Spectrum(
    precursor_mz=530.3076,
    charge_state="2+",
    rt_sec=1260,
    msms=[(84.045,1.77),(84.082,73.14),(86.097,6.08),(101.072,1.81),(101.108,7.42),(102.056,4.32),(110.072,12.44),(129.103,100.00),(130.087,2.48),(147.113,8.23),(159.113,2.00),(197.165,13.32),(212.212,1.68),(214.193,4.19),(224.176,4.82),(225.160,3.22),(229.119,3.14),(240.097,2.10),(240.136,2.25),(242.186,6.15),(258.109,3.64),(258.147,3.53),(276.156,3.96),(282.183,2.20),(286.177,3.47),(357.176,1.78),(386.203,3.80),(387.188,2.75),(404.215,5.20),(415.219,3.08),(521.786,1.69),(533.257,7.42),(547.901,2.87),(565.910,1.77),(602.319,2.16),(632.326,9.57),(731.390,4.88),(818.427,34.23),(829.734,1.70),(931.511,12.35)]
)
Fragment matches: 147.113: y(1) +K, 276.156: y(2) +E, 404.215: y(3) +Q, 533.257: y(4) +E, 632.326: y(5) +V, 731.390: y(6) +V, 818.427: y(7) +S, 931.511: y(8) +I, 242.186: b(2) +KI, 129.103: y(1)-H2O, 130.087: y(1)-NH3, 258.147: y(2)-H2O, 386.203: y(3)-H2O, 387.188: y(3)-NH3, 224.176: b(2)-H2O, 225.160: b(2)-NH3, 101.108: a(1), 214.193: a(2), 286.177: int SVV, 357.176: int VEQ, 415.219: int SVVE, 84.045: immonium E-H2O, 84.082: immonium K-NH3, 86.097: immonium L/I, 101.072: immonium Q, 102.056: immonium E
Proposed peptide: KISVVEQEK
Posterior probability: 60%
Other candidates: KLSVVEQEK [35%]
These differ only by I and L, which have the same mass.

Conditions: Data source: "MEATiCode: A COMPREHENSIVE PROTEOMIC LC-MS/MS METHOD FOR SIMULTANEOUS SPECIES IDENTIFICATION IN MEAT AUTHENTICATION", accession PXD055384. Sample conditions: extract: ammonium bicarbonate protein extract, tryptic digest. Proteolysis: trypsin. Mass spectrometer: Q Exactive. Fragmentation method: HCD.